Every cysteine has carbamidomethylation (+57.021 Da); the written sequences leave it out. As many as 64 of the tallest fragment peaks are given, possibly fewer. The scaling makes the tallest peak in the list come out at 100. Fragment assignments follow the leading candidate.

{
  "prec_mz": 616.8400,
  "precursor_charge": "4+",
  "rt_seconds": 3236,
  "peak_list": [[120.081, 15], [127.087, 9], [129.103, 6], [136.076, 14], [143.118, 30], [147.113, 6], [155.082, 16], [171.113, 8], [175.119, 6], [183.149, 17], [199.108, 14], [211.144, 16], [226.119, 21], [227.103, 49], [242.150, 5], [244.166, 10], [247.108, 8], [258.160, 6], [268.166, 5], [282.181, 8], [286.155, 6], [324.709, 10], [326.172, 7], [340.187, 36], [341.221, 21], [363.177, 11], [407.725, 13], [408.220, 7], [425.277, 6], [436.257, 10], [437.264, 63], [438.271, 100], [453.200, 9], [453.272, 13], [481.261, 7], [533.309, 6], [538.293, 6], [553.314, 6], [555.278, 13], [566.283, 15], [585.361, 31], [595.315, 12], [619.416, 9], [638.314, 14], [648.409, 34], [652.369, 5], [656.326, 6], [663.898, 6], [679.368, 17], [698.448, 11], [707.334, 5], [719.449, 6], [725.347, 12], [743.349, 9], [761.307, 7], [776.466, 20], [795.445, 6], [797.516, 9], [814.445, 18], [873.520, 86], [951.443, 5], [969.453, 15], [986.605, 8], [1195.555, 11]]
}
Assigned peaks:
internal PG-CO	127.087
y1-H2O	129.103
a2	143.118
y1	147.113
internal PG	155.082
b2	171.113
internal IP-CO	183.149
internal PE-CO	199.108
internal IP	211.144
internal PGA	226.119
internal PE	227.103
y2	244.166
b3	268.166
internal PLA	282.181
y6++	324.709
internal PEL	340.187
y3	341.221
internal PGAPL	436.257
y9++	437.264
y4	438.271
internal PEPE	453.200
internal PELL	453.272
internal PGAPLP	533.309
internal PLATGD	555.278
internal PEPEL	566.283
y6	648.409
internal PEPELL	679.368
y7	719.449
y8	776.466
y9	873.520
y10	986.605
Matches:
#1 GIPLATGDTSPEPELLPGAPLPPPK (90%)
Modified residues: none; Chemical formula: C113H182N26O35; Calculated mass: 2463.3261 Da; Mass error: +1.9 ppm; Intensity explained: 69%; Bond coverage: 11 of 24; Protein match: Eukaryotic translation initiation factor 3 subunit G (EIF3G, O75821); Species: Homo sapiens; Order not fixed by the main ion series: G1-I2, L4-L15, P20-L21

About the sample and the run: The sample was sourced from Homo sapiens. Digestion enzyme: trypsin. Note that fragmentation was by HCD.